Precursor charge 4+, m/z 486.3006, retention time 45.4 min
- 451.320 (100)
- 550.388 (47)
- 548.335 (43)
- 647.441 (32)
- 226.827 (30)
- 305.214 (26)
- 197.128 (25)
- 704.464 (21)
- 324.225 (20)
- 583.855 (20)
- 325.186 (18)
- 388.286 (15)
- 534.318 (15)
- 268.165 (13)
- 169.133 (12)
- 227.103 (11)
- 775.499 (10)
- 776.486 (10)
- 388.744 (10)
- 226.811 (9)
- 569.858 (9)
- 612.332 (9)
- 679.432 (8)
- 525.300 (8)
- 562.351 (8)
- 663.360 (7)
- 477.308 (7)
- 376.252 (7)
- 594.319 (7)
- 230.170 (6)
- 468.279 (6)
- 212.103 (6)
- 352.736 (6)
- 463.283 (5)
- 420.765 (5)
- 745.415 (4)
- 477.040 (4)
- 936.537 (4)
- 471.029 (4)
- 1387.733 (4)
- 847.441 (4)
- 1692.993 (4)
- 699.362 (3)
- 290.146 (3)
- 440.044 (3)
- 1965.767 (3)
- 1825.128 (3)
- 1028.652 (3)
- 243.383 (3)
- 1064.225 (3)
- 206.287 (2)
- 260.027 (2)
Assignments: 227.10 [int PE], 305.21 [whole tag], 376.25 [b1], 388.74 [y4++], 451.32 [y1], 463.28 [b2], 534.32 [b3], 548.34 [b5++], 550.39 [y2], 562.35 [int EK[TMTpro]], 583.86 [b6++], 663.36 [b4], 679.43 [y3], 776.49 [y4]
Best match: [TMTpro]-ASAEK[TMTpro]APEVK[TMTpro] [0.99]
Mods: a TMTpro tag on the N-terminus, a TMTpro tag on K5 and a TMTpro tag on K10; Molecular formula: C68[13C]21H151N15[15N]6O25; Matched intensity: 49%; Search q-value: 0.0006; Protein: Probable lipoprotein (lemA, Q6MNN7); Residues: 186-195; Organism: Bdellovibrio bacteriovorus; Neutral mass: 1941.173 Da; Order not shown by the fragments: none

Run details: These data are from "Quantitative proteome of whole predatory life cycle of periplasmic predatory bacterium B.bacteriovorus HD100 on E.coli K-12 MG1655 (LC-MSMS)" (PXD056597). Taxon: Bdellovibrio bacteriovorus HD100. Sample details: strain: HD100 and K-12 MG1655; material: cell pellet; genotype: wild type; medium: Ca/HEPES buffer. Protein cleavage by trypsin. Spectra from Orbitrap Fusion Lumos.